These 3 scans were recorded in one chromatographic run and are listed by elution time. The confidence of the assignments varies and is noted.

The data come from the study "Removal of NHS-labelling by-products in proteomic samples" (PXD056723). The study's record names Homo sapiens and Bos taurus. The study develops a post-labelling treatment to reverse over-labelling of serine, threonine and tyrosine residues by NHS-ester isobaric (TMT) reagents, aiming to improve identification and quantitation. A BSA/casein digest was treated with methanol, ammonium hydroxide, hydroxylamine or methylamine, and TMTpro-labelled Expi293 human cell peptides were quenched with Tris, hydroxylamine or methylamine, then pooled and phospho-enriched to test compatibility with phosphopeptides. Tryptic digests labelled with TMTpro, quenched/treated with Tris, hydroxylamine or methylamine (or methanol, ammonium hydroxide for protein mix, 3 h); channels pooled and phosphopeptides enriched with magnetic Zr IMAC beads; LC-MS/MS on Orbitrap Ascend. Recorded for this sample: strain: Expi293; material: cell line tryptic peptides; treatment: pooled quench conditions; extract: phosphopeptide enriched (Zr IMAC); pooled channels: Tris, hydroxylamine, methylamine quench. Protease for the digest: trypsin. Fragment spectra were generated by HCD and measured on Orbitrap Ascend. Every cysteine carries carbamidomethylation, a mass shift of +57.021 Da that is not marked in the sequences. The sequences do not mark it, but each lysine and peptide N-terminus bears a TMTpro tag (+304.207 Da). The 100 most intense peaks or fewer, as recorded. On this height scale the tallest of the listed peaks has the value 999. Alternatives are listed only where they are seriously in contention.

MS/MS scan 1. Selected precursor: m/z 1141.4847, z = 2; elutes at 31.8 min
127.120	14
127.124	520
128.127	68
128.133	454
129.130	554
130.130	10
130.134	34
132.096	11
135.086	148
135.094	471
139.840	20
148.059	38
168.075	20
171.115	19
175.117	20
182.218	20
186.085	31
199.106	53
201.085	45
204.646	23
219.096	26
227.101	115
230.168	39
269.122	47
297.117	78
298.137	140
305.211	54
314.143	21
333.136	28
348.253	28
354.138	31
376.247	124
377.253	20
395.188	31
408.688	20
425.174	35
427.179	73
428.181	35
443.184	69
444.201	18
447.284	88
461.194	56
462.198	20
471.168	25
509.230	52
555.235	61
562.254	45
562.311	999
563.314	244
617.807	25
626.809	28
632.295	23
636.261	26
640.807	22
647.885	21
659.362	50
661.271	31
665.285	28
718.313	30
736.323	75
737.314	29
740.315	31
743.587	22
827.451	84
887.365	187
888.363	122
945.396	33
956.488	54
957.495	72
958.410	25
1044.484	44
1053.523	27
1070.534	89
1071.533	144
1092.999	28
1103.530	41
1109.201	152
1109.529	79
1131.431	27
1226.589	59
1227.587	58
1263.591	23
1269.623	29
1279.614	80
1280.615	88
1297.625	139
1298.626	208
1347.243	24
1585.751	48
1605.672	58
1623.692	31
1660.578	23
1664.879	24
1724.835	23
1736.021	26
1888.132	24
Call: AADPPAENSS(ph)APEAEQGGAE, 0.50; alternatively AADPPAENS(ph)SAPEAEQGGAE, 0.45
The doubt is over which residue is modified.
Observed mass: 2280.955 Da
What each peak is (best match): 127.120 = reporter ion, 127.124 = reporter ion, 128.127 = reporter ion, 128.133 = reporter ion, 129.130 = reporter ion, 130.130 = reporter ion, 130.134 = reporter ion, 148.059 = y1, 186.085 = internal QG, 199.106 = internal PE-CO, 201.085 = y2-H2O, 219.096 = y2, 227.101 = internal PE, 298.137 = internal PAE, 305.211 = intact tag, 314.143 = internal QGGA, 333.136 = y4, 348.253 = a1, 376.247 = b1, 377.253 = b1 13C, 395.188 = internal PPAE, 427.179 = internal PEAE, 428.181 = internal PEAE 13C, 443.184 = y5-H2O, 447.284 = b2, 461.194 = y5, 462.198 = y5 13C, 509.230 = internal PPAEN, 555.235 = internal PEAEQ, 562.311 = b3, 563.314 = b3 13C, 659.362 = b4, 661.271 = y7, 827.451 = b6, 887.365 = y9, 888.363 = y9 13C, 956.488 = b7, 958.410 = y10, 1070.534 = b8, 1226.589 = b10-H3PO4, 1227.587 = b10-H3PO4 13C, 1297.625 = b11-H3PO4, 1298.626 = b11-H3PO4 13C

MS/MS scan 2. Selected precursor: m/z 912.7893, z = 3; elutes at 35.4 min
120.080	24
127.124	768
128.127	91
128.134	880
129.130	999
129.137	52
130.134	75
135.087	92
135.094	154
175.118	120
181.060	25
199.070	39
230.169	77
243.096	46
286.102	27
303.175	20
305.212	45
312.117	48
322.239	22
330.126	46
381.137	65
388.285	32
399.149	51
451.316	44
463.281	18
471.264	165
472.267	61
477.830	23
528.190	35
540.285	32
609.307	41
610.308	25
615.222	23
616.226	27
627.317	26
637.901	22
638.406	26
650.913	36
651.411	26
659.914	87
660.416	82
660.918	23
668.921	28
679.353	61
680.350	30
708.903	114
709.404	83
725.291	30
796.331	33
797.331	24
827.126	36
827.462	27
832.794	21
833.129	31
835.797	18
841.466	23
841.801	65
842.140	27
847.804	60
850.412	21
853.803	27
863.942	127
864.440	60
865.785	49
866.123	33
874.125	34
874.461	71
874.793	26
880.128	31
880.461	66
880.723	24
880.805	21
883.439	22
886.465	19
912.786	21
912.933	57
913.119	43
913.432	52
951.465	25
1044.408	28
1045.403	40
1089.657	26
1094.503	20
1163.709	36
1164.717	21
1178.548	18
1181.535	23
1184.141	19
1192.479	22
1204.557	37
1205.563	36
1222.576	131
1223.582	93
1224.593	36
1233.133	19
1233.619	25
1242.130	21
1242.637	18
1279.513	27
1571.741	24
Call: SATDGNTSTT(ph)PPTS(ph)AKK, 0.60; alternatively SATDGNTSTT(ph)PPT(ph)SAKK, 0.20; alternatively SATDGNTS(ph)TTPPTS(ph)AKK, 0.10
The doubt is over which residue is modified.
Observed mass: 2735.346 Da
What each peak is (best match): 127.124 = reporter ion, 128.127 = reporter ion, 128.134 = reporter ion, 129.130 = reporter ion, 129.137 = reporter ion, 130.134 = reporter ion, 305.212 = intact tag, 451.316 = y1, 463.281 = b2, 477.830 = y3++, 659.914 = y7-H3PO4++, 660.416 = y7-H3PO4++ 13C, 660.918 = y7-H3PO4++ 13C2, 679.353 = b4, 680.350 = b4 13C, 708.903 = y7++, 709.404 = y7++ 13C, 850.412 = b6, 880.128 = precursor-H3PO4+++, 880.461 = precursor-H3PO4+++ 13C, 912.786 = precursor+++, 913.119 = precursor+++ 13C, 951.465 = b7, 1222.576 = b10-H3PO4, 1223.582 = b10-H3PO4 13C, 1224.593 = b10-H3PO4 13C2

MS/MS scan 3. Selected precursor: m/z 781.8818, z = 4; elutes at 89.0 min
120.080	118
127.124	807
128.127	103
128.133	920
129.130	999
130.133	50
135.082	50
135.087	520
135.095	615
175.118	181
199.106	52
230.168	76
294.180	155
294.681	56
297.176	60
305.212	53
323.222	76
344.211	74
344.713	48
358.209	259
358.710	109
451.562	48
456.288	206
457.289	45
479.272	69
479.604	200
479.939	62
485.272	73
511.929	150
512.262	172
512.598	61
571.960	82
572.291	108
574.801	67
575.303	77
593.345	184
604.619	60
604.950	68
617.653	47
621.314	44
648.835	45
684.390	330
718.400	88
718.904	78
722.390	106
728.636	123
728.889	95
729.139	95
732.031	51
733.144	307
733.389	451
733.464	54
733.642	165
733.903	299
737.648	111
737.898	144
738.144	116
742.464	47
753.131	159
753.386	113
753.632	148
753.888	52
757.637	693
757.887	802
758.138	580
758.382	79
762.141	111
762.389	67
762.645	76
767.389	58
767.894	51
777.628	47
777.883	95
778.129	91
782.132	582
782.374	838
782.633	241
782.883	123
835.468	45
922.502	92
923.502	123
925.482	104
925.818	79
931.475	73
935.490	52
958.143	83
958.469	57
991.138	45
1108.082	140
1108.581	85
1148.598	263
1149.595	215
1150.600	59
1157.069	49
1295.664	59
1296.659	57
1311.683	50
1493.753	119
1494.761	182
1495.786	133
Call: RGS(ph)QPSTPRLS(ph)PTFPESIEHPLAR, 0.55; alternatively RGS(ph)QPST(ph)PRLSPTFPESIEHPLAR, 0.20; alternatively RGS(ph)QPS(ph)TPRLSPTFPESIEHPLAR, 0.10
The doubt is over which residue is modified.
Observed mass: 3123.498 Da
What each peak is (best match): 120.080 = F immonium, 127.124 = reporter ion, 128.127 = reporter ion, 128.133 = reporter ion, 129.130 = reporter ion, 130.133 = reporter ion, 175.118 = y1, 294.180 = b3-H3PO4++, 294.681 = b3-H3PO4++ 13C, 297.176 = y5++, 305.212 = intact tag, 358.209 = b4-H3PO4++, 358.710 = b4-H3PO4++ 13C, 456.288 = y4, 457.289 = y4 13C, 574.801 = y10++, 575.303 = y10++ 13C, 593.345 = y5, 722.390 = y6, 767.389 = b11-H3PO4++, 767.894 = b11-H3PO4++ 13C, 777.628 = precursor-NH3++++, 777.883 = precursor-NH3++++ 13C, 778.129 = precursor-NH3++++ 13C2, 835.468 = y7, 922.502 = y8, 1148.598 = y10, 1149.595 = y10 13C, 1150.600 = y10 13C2, 1295.664 = y11, 1296.659 = y11 13C, 1493.753 = y13, 1494.761 = y13 13C